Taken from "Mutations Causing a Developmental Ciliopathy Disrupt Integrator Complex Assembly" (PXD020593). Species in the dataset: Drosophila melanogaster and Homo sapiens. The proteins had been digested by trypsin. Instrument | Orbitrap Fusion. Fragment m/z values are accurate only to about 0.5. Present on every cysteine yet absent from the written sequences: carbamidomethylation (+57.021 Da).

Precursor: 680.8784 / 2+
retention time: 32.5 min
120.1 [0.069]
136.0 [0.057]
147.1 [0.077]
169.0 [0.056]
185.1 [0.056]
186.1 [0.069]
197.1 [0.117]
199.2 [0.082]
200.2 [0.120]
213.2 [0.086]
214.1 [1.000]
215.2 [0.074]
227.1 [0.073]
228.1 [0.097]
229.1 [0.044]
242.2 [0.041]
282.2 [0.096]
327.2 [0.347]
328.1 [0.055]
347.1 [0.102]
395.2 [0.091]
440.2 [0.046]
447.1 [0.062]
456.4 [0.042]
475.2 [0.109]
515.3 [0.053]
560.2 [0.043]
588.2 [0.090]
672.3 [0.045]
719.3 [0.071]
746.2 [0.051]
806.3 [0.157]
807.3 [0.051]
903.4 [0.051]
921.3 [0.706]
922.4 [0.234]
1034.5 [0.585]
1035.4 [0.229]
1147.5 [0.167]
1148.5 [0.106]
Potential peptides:
1. VNIIDSMIQSIK - firm, 99%
Modified residues: none
Formula: C59H105N15O19S
Theoretical neutral mass: 1359.7432 Da
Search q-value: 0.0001
Ion assignments: 214.1: b2, 921.3: y8, 1034.5: y9, 327.2: b3, 922.4: y8 13C, 1035.4: y9 13C, 1147.5: y10, 806.3: y7, 197.1: b2-NH3, 475.2: y4, 1148.5: y10 13C, 347.1: y3, 588.2: y5, 147.1: y1, 719.3: y6, 186.1: a2, 807.3: y7 13C, 903.4: y8-H2O, 440.2: b4